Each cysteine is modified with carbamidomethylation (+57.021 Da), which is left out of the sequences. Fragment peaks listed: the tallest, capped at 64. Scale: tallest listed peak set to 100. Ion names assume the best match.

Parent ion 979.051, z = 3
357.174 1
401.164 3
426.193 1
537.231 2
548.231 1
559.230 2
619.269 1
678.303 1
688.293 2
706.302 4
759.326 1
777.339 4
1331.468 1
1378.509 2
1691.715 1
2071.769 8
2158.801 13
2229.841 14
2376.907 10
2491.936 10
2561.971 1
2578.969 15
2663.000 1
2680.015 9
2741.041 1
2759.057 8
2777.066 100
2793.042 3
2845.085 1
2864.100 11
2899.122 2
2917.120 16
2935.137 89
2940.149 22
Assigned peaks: 537.231 y4, 1331.468 y11, 2071.769 y17, 2158.801 y18, 2229.841 y19, 2376.907 y20, 2491.936 y21, 2578.969 y22, 2680.015 y23, 2777.066 y24, 2864.100 y25, 357.174 b4, 559.230 b6, 706.302 b7, 777.339 b8, 1378.509 b13, 1691.715 b16, 2663.000 y23-NH3, 2759.057 y24-H2O, 426.193 b5-H2O, 688.293 b7-H2O, 759.326 b8-H2O, 2935.137 prec, 401.164 PTSD internal, 548.231 PTSDF internal, 619.269 PTSDFA internal
Match: ASPTSDFASPTYDLISSGCCQDETCK with a calcium ion in place of two protons (+37.947 Da) (unlocalised)
ID confidence: probable
Protein match: CUB and zona pellucida-like domain-containing protein 1 (Cuzd1, P70412)
Taxon: Mus musculus
Neutral mass: 2934.131 Da

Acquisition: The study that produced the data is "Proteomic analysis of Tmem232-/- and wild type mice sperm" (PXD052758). In terms of species, the sample is from Mus musculus. The sample: material: sperm from caudal epididymis; time: 8 weeks old; multiplexed genotypes: Tmem232 knockout and wild type. The protein sample was treated with trypsin for digestion. Data acquired on timsTOF Pro. The software merged each recognised isotope cluster into one peak at charge 1.